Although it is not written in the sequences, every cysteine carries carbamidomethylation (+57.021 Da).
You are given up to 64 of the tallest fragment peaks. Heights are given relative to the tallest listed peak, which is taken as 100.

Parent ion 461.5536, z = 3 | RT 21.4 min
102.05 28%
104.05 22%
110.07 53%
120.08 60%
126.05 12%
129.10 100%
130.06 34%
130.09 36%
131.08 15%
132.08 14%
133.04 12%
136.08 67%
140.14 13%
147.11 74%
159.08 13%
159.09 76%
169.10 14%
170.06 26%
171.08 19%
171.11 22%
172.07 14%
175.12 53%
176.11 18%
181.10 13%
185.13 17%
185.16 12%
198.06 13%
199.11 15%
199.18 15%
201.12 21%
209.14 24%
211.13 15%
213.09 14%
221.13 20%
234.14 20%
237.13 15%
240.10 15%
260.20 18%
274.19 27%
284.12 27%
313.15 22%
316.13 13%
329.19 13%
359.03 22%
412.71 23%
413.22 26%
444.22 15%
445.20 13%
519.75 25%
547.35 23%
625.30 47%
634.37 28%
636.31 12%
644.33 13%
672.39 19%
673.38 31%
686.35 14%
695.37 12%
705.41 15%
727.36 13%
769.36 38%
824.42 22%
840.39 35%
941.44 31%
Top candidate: WSAPTAGSPDHTR (confidence 99%)
Modified residues: none | Error: +1.1 ppm | Matched intensity: 25% | Bond coverage: 7 of 12 | Protein: POU domain protein (LOC116290684, A0A6P8HLY4) | Observed mass: 1381.639 Da | Residues whose order the peaks leave open: W1-A3, G7-S8, P9-D10, H11-T12
Peaks accounted for: y(1)+ = 175.12, y(3)+ = 413.22, y(5)+ = 625.30, y(5)++ = 313.15, y(7)+ = 769.36, y(8)+ = 840.39, y(9)+ = 941.44, y(10)++ = 519.75, imm. H = 110.07, imm. W = 159.09

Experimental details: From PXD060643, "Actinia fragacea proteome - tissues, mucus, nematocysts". Sample origin: Actinia fragacea. Conditions of this sample: material: nematocysts; extract: SDT buffer protein extract, trypsin digest. Proteolysis: trypsin. Acquired on Q Exactive HF.